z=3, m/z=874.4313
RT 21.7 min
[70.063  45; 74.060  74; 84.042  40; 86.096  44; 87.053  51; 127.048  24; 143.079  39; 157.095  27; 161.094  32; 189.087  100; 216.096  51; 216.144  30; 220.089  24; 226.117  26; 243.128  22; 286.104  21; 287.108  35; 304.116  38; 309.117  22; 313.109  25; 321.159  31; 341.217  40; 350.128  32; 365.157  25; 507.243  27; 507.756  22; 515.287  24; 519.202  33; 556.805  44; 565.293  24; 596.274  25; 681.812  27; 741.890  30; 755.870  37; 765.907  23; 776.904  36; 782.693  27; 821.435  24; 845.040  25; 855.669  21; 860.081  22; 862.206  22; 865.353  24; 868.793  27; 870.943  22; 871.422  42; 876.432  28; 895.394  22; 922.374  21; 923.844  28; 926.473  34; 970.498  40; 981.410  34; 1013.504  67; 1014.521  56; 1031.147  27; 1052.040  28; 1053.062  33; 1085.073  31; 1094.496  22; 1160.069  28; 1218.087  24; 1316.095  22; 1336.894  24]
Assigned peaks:
74.060: y1^2
1013.504: y8
556.805: y9^2
970.498: y17^2
1052.040: y18^2
189.087: b2
304.116: b3
519.202: b5
981.410: b9
1094.496: b10
755.870: y13-NH3^2
286.104: b3-H2O
161.094: a2
70.063: immonium P
86.096: immonium L/I
Sequence: TSDSQYDALITSNLVPMYEAFKK
Match probability: 0.90
Modifications: none
Precursor mass error: -0.4 ppm
Share of listed intensity explained: 32%

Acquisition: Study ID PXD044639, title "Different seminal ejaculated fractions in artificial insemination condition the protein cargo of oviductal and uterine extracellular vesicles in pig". Sample origin: Sus scrofa domesticus. Sows were inseminated with one of three cumulative boar ejaculate fractions (F1 sperm-rich fraction; F2 F1 plus intermediate fraction; F3 F2 plus post-sperm-rich fraction) or left non-inseminated as controls, with five sows per group. Six days later, extracellular vesicles were isolated from oviductal and uterine flushings and their protein cargo was profiled. These runs appear to be oviductal samples, with the four groups coded A–D. Experimental condition: strain: Large White x Landrace crossbred sows; time: day 6 after onset of estrus or insemination; method: Agilent 6550 Q-TOF, reversed-phase C18, positive ESI, auto MS/MS. Proteolysis: trypsin. For these spectra the fragmentation method was CID.